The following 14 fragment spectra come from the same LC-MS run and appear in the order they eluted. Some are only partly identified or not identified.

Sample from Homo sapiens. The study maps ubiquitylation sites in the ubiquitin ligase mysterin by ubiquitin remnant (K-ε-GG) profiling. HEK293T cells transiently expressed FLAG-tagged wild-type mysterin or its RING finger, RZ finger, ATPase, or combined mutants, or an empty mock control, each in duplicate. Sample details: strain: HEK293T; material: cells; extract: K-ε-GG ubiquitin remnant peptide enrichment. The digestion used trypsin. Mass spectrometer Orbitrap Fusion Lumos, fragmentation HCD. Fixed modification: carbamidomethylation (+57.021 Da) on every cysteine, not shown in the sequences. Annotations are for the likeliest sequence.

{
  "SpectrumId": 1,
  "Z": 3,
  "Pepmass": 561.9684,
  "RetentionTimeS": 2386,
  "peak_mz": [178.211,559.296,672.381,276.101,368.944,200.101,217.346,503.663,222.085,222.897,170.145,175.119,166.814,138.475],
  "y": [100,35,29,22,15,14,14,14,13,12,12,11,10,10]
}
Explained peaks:
175.119: y1 +R
559.296: y4 +QQQ
672.381: y5 +L
200.101: b2 +AQ
Match: AQQQLNSK[+114.0429]LQQQR, 90%
Modifications: a diglycine remnant of ubiquitin on K8 | Elemental formula: C68H118N26O24 | Protein: STE20-like serine/threonine-protein kinase (SLK, Q9H2G2) | Protein positions: 844-856

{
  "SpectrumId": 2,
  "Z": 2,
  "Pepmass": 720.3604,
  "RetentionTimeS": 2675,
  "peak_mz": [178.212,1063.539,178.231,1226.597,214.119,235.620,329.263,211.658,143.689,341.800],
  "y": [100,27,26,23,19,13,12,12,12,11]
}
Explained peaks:
1063.539: y8
1226.597: y9 +Y
214.119: b2 +VN
Match: VNYDTTESK[+114.0429]LR, 60%

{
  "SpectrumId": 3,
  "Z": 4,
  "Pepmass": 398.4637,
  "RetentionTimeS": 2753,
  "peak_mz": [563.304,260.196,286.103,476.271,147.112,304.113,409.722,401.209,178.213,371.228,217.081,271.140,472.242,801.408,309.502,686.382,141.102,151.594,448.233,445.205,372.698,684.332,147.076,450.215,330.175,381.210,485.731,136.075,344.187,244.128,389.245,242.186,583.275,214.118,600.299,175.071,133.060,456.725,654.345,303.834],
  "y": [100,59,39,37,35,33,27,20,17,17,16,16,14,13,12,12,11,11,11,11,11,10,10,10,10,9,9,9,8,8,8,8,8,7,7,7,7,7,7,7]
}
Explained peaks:
147.112: y1 +K
260.196: y2 +I
476.271: y4 +SE
563.304: y5 +S
330.175: b2 +SK[+114.0429]
445.205: b3 +D
686.382: b5 +KL
801.408: b6 +D
401.209: b6^2
242.186: y2-H2O
371.228: y3-H2O
456.725: b7-NH3^2
147.076: int. SS-CO
175.071: int. SS
217.081: int. SE
244.128: int. DK
286.103: int. SSE-H2O
304.113: int. SSE
472.242: int. DKLD
Match: SK[+114.0429]DKLDQVSSEIK, 95%
Modifications: a diglycine remnant of ubiquitin on K2 | Elemental formula: C66H115N19O26 | Protein: Very-long-chain 3-oxoacyl-CoA reductase (HSD17B12, Q53GQ0) | Protein positions: 83-95

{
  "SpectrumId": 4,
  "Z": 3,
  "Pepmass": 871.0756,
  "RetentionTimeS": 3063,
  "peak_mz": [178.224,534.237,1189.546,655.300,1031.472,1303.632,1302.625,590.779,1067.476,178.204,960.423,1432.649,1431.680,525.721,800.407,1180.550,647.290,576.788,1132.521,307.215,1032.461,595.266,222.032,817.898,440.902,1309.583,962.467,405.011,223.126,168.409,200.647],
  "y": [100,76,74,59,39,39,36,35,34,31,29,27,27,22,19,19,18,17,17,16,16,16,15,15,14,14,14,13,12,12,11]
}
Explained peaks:
800.407: y5
1031.472: y7 +AC
1132.521: y8 +T
1189.546: y9 +G
1302.625: y10 +L
1431.680: y11 +E
1067.476: b10
534.237: b10^2
1180.550: b11 +I
590.779: b11^2
1309.583: b12 +E
655.300: b12^2
525.721: b10-NH3^2
1303.632: y10+i
Match: TGVHHYSGNNIELGTACGK[+114.0429]YYR, 90%
Modifications: a diglycine remnant of ubiquitin on K19 | Elemental formula: C112H167N35O36S | Protein: Large ribosomal subunit protein eL30 (RPL30, P62888) | Protein positions: 69-90

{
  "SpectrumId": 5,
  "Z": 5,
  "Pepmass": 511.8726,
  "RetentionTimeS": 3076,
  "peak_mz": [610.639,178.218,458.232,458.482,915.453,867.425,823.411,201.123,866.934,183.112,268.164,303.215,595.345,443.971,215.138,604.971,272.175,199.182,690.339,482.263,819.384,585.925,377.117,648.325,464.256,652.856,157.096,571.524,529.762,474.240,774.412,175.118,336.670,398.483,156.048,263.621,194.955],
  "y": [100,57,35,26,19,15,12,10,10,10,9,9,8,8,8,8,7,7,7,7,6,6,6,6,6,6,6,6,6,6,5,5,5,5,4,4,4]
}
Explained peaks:
175.118: y1 +R
303.215: y2 +K
690.339: y5 +EEE
819.384: y6 +E
474.240: y7^2 +K
823.411: y12^2
866.934: y13^2 +S
915.453: y14^2 +P
610.639: y14^3
648.325: y15^3 +L
336.670: y5-H2O^2
529.762: y8-NH3^2
482.263: b5-H2O
595.345: b6-H2O
201.123: a2
215.138: int. TL
Match: EVVATLLPSAK[+114.0429]EQQKEEEEKR, 65%; alternatively EVVATLLPSAKEQQK[+114.0429]EEEEKR, 20%
Protein: Motile sperm domain-containing protein 1 (MOSPD1, Q9UJG1) | Protein positions: 112-132

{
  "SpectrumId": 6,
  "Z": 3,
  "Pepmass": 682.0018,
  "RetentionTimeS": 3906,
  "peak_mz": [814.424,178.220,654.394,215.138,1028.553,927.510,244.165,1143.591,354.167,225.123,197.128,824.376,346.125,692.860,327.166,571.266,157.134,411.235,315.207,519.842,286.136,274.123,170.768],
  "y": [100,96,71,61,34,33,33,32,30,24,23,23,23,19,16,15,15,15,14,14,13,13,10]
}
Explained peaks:
244.165: y2 +PK
315.207: y3 +A
654.394: y5 +PK[+114.0429]
814.424: y6 +C
927.510: y7 +I
1028.553: y8 +T
1143.591: y9 +D
225.123: b2-H2O
354.167: b3-H2O
215.138: a2
274.123: int. IC
346.125: int. SEE
411.235: int. PK[+114.0429]A
571.266: int. CPK[+114.0429]A
Match: ELEASEELDTICPK[+114.0429]APK, 90%
Modifications: a diglycine remnant of ubiquitin on K14 | Elemental formula: C86H142N22O33S | Protein: Glutaredoxin-3 (GLRX3, O76003) | Protein positions: 218-234

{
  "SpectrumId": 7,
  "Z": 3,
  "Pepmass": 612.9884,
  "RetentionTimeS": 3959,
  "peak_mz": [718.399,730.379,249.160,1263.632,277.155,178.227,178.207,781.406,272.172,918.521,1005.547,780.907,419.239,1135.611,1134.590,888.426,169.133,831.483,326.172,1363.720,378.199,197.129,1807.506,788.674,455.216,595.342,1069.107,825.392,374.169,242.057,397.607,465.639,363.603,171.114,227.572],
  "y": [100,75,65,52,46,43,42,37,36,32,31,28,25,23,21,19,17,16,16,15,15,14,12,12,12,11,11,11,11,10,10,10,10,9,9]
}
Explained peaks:
272.172: y2 +PR
419.239: y3 +F
718.399: y5 +GK[+114.0429]
831.483: y6 +I
918.521: y7 +S
1005.547: y8 +S
1134.590: y9 +E
1263.632: y10 +E
730.379: y12^2 +PV
780.907: y13^2 +T
277.155: b2 +IY
378.199: b3 +T
249.160: a2
169.133: int. PV-CO
171.114: int. IG
197.129: int. PV
326.172: int. PVE
455.216: int. PVEE
781.406: y13^2+i
Match: IYTPVEESSIGK[+114.0429]FPR, 99%
Modifications: a diglycine remnant of ubiquitin on K12 | Elemental formula: C83H129N21O26 | Protein: Anaphase-promoting complex subunit 10 (ANAPC10, Q9UM13) | Protein positions: 158-172

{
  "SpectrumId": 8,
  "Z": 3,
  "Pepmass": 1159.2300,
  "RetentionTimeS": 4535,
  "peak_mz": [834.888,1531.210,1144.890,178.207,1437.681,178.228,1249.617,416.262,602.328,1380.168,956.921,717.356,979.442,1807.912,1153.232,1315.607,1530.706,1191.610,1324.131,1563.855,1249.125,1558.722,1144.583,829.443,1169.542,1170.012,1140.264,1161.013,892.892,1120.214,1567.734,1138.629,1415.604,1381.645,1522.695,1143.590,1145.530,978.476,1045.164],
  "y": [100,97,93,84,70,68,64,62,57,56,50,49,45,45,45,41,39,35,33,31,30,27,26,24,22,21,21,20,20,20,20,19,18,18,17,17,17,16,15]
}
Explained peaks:
416.262: y3 +QLR
602.328: y5 +AD
717.356: y6 +D
979.442: y8 +FD
834.888: y14^2
956.921: y16^2 +ED
1324.131: y23^2
1531.210: y27^2
829.443: b7
1563.855: b14
1807.912: b16 +ED
1191.610: b21^2
1249.125: b22^2 +D
1380.168: b24^2 +FD
1437.681: b25^2 +D
1530.706: b27^2 +AD
1161.013: y20-NH3^2
1315.607: y23-NH3^2
1153.232: prec-H2O^3
1249.617: b22^2+i
Match: TK[+114.0429]AEATIPLVPGRDEDFVGRDDFDDADQLR, 90%
Modifications: a diglycine remnant of ubiquitin on K2 | Elemental formula: C148H231N43O54 | Protein: NEDD4 family-interacting protein 1 (NDFIP1, Q9BT67) | Protein positions: 82-111

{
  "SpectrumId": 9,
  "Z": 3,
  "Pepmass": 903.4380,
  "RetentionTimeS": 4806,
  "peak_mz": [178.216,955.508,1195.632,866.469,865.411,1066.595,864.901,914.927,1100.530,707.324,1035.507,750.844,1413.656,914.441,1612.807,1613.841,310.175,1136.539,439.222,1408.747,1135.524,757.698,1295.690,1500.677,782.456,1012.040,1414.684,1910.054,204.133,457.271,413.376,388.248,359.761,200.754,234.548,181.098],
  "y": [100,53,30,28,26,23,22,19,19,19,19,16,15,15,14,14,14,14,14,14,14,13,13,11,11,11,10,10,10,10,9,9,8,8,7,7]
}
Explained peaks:
204.133: y2 +GK
1413.656: y12
707.324: y12^2
1500.677: y13 +S
750.844: y13^2
864.901: y15^2 +VE
914.441: y16^2 +V
1035.507: y17^2 +K[+114.0429]
1135.524: y19^2 +AE
310.175: b3 +[-17.0265]-QVV
439.222: b4 +E
Match: [-17.0265]-QVVEAEK[+114.0429]VVESPDFSKDEDYLGK, 90%
Modifications: cyclisation to pyroglutamate on the N-terminus and a diglycine remnant of ubiquitin on K7 | Elemental formula: C119H182N28O44 | Protein: SEC23-interacting protein (SEC23IP, Q9Y6Y8) | Protein positions: 916-938

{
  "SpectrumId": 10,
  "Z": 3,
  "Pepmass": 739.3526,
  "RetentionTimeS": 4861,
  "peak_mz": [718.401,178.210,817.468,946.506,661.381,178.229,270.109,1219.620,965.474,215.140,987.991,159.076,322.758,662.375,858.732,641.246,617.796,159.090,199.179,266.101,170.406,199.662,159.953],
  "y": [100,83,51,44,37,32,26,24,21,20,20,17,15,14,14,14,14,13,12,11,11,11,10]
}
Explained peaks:
661.381: y4
718.401: y5 +G
817.468: y6 +V
946.506: y7 +E
1219.620: y9 +SW
159.076: b2 +GT
270.109: b3-H2O
159.090: immonium W
Match: GTEFGIDYNSWEVGPK[+114.0429]FR, 90%
Modifications: a diglycine remnant of ubiquitin on K16 | Elemental formula: C101H142N26O31 | Protein: Protein AAR2 homolog (AAR2, Q9Y312) | Protein positions: 29-46

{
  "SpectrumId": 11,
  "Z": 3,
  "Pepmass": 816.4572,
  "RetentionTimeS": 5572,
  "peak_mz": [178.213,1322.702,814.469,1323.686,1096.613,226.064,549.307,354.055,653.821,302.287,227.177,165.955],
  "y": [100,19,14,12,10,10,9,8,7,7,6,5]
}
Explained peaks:
814.469: y6
1096.613: y9 +PGQ
1322.702: y11 +PE
227.177: b2 +IL
Match: ILIMDVIEVVPEPGQPLTK[+114.0429]NK, 55%

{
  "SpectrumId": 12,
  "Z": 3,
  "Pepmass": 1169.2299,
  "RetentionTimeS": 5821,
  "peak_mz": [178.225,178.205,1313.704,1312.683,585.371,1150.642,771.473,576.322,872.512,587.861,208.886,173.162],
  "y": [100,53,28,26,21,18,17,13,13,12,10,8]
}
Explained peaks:
585.371: y5
771.473: y7 +SV
872.512: y8 +T
1312.683: y11 +NYY
Match: GK[+114.0429]NQAFIEMNTEEAANTMVNYYTSVTPVLR, 60%

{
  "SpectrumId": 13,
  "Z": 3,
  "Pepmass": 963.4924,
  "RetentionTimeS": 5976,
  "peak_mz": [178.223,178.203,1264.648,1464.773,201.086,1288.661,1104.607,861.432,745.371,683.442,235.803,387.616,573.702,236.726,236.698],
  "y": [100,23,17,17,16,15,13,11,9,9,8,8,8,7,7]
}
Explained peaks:
1104.607: y9
1264.648: y10 +C
1464.773: y12 +SL
201.086: b2 +EA
Match: EALPTWDK[+114.0429]QIQSLCFQVNNLLEK, 60%

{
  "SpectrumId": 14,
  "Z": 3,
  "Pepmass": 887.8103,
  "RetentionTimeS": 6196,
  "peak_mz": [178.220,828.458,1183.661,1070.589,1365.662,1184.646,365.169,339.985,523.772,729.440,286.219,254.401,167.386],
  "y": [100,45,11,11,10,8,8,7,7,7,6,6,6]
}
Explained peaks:
828.458: y7
1070.589: y9 +EI
1183.661: y10 +L
1365.662: b12
1184.646: b21-H2O^2
Match: LYNNITFEELGALLEIPAAK[+114.0429]AEK, 55%